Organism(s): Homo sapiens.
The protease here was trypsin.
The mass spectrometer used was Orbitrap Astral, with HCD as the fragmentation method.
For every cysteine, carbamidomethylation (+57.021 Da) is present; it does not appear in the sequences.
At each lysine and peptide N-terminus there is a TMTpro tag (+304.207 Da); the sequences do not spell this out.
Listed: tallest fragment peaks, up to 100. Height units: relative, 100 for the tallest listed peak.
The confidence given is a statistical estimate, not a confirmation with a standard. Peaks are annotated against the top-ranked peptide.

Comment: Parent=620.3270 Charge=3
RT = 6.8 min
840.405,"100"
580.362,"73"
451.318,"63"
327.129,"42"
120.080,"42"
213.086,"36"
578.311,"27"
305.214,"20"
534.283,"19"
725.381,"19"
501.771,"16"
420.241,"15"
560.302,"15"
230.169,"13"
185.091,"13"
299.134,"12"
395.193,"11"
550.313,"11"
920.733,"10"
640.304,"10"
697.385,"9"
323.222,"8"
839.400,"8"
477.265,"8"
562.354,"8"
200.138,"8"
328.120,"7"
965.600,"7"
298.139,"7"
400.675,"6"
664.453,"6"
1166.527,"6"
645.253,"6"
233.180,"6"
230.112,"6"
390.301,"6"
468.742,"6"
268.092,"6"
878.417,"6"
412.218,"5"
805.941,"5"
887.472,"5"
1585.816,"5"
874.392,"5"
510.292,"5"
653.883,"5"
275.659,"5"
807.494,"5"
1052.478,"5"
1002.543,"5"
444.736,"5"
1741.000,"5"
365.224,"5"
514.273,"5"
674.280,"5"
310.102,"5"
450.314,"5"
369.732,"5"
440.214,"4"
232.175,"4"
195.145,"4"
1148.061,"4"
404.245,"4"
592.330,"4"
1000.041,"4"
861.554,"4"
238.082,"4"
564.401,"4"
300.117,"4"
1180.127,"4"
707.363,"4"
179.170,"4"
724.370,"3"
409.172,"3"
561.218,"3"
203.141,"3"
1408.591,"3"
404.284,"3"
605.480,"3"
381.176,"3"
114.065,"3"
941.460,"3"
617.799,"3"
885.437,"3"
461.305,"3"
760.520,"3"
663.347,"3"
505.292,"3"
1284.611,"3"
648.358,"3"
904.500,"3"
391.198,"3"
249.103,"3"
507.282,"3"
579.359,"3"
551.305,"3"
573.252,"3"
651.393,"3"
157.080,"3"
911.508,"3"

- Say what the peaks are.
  {"451.318": "y1 +K", "580.362": "y2 +E", "807.494": "y4 +NL", "404.245": "y4(2+)", "510.292": "y6(2+) +PD", "420.241": "b1 +D", "477.265": "b2 +G", "578.311": "b3 +T", "725.381": "b4 +F", "840.405": "b5 +D", "1052.478": "b7 +PD", "1166.527": "b8 +N", "562.354": "y2-H2O", "904.500": "y5-H2O", "1002.543": "y6-NH3", "501.771": "y6-NH3(2+)", "560.302": "b3-H2O", "707.363": "b4-H2O", "550.313": "a3", "697.385": "a4", "185.091": "internal DP-CO", "213.086": "internal DP", "327.129": "internal PDN", "440.214": "internal PDNL", "120.080": "immonium F", "305.214": "intact tag"}

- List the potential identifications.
  DGTFDPDNLEK (firm)

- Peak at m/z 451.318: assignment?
  The annotation at m/z 451.318 is y1, which stands for the last residue (K), charge 1+.